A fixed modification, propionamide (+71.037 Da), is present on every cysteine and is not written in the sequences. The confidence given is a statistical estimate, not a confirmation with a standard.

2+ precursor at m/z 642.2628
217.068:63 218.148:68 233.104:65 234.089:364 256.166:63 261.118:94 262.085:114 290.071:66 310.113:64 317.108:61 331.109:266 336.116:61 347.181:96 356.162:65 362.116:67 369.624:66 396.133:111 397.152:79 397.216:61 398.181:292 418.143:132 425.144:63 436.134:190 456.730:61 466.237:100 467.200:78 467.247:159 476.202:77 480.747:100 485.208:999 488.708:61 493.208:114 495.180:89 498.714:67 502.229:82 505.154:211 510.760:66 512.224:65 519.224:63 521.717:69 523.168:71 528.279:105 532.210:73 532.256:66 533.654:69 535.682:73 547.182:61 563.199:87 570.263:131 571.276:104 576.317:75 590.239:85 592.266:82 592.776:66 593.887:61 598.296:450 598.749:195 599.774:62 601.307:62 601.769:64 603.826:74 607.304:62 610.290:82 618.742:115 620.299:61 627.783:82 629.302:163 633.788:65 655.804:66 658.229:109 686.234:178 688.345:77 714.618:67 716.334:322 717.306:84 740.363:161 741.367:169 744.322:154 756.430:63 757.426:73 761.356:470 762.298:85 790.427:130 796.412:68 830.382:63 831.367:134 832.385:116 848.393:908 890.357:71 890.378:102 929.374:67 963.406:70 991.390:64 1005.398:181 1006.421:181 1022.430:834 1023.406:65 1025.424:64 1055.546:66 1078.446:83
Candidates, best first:
1) SCCSYISHQN (secure, 99%)
Monoisotopic mass: 1282.5071 Da; Precursor error: +3.1 ppm; Backbone bonds with an ion: 8 of 9; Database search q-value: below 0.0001; Organism: Homo sapiens; Precursor neutral mass: 1282.511 Da
What each peak is: 485.21 (y4+), 848.39 (y7+), 1022.43 (y8+), 761.36 (y6+), 598.30 (y5+), 234.09 (a2+), 398.18 (y3+), 505.15 (b4-H2O+), 598.75 (y9++), 436.13 (b3+), 1005.40 (b8-H2O+), 686.23 (b5+), 744.32 (y6-NH3+), 831.37 (y7-NH3+), 262.09 (b2+), 261.12 (y2+), 590.24 (y9-NH3++), 467.20 (y4-H2O+), 523.17 (b4+), 1023.41 (b8+), 830.38 (y7-H2O+)

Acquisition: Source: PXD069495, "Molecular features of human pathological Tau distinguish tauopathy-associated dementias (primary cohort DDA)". Sample organism: Homo sapiens. The sample: material: cerebral cortex; clinical group: chronic traumatic encephalopathy; extract: sarkosyl-insoluble fraction. Digestion of the proteins employed trypsin. Instrument | timsTOF Pro.